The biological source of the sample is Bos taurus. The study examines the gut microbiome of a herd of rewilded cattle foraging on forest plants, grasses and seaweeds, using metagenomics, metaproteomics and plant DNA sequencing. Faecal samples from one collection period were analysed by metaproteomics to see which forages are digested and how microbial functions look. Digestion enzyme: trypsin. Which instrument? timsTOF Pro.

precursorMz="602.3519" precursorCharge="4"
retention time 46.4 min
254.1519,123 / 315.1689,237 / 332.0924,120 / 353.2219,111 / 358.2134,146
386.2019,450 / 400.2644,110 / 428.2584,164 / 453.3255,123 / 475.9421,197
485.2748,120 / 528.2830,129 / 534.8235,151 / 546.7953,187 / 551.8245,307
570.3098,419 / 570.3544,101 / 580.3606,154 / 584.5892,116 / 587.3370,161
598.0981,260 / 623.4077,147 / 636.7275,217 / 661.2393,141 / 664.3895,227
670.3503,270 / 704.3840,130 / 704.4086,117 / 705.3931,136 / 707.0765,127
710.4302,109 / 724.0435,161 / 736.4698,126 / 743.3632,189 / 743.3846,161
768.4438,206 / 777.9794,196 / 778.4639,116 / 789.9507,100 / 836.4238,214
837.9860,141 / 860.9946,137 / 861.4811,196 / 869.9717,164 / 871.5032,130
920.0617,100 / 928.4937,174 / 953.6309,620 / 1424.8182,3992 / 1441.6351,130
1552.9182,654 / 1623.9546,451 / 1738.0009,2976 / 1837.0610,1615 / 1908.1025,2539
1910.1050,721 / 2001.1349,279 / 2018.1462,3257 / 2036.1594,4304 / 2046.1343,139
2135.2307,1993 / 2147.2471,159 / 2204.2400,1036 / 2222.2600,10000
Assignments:
2222.2600 y21
2036.1594 b20
1424.8182 y13
2018.1462 b20-H2O
1738.0009 y16
1908.1025 y18
2135.2307 y20
1837.0610 y17
2204.2400 y21-H2O
1552.9182 y14
953.6309 y8
1623.9546 y15
386.2019 internal SVQA
598.0981 precursor-NH3^4
315.1689 internal SVQ
664.3895 y12^2
768.4438 y14-NH3^2
534.8235 y9^2
860.9946 y16-NH3^2
254.1519 b3-H2O
704.4086 y13-NH3^2
584.5892 y22^4
353.2219 b4-H2O
570.3544 y10^2
Candidate: AISVQAVNAKPSTADVTLLRPVR
Conf.: firm
Modified residues: none | Monoisotopic mass: 2405.3754 Da | Error: +1.3 ppm | Matched intensity: 83% | Bond coverage: 14 of 22 | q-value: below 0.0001 | From protein: Fc gamma binding protein (FCGBP, A0AAA9SGY6) | Species: Bos taurus | Neutral mass: 2405.378 Da | Order not shown by the fragments: V4-Q5, S12-T13, V16-R20, P21-R23